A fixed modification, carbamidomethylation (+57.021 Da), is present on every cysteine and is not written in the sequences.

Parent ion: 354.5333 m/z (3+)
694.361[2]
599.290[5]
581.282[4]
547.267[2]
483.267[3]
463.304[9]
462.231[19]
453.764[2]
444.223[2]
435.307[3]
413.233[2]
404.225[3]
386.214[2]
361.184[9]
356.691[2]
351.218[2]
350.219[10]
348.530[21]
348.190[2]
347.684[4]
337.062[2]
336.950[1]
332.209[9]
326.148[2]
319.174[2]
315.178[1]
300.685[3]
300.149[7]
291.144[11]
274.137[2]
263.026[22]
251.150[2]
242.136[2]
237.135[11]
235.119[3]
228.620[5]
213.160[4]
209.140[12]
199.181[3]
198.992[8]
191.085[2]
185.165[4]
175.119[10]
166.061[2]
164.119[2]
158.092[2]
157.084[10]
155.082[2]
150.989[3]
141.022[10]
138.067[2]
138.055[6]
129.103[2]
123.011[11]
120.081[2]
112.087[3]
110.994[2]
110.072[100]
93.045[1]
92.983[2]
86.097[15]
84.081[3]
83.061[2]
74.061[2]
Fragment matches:
74.061	immonium T
86.097	immonium L/I
110.072	immonium H
112.087	immonium R-NH3
158.092	y1-NH3+
175.119	y1+
185.165	int(VL-CO)
209.140	a2+
213.160	int(VL)
237.135	b2+
251.150	int(IH)
291.144	y5-H2O++
300.149	y5++
300.685	b5++
332.209	b3-H2O+
347.684	y6-H2O++
348.530	prec-H2O+++
350.219	b3+
356.691	y6++
361.184	y3+
404.225	y7-H2O++
413.233	y7++
435.307	a4+
444.223	y4-H2O+
453.764	y8-H2O++
462.231	y4+
463.304	b4+
581.282	y5-H2O+
599.290	y5+
694.361	y6-H2O+
Ranked matches: {"HVLIHTGER": "99%"}
Modifications: none | Elemental formula: C46H76N16O13 | Theoretical neutral mass: 1060.5778 Da | Precursor mass error: +0.3 ppm | Intensity explained: 69% | Cleavages seen: 6 of 8 | Measured neutral mass: 1060.578 Da

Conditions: The sample originates from Homo sapiens. For digestion, trypsin was used. Ion dissociation was performed by HCD.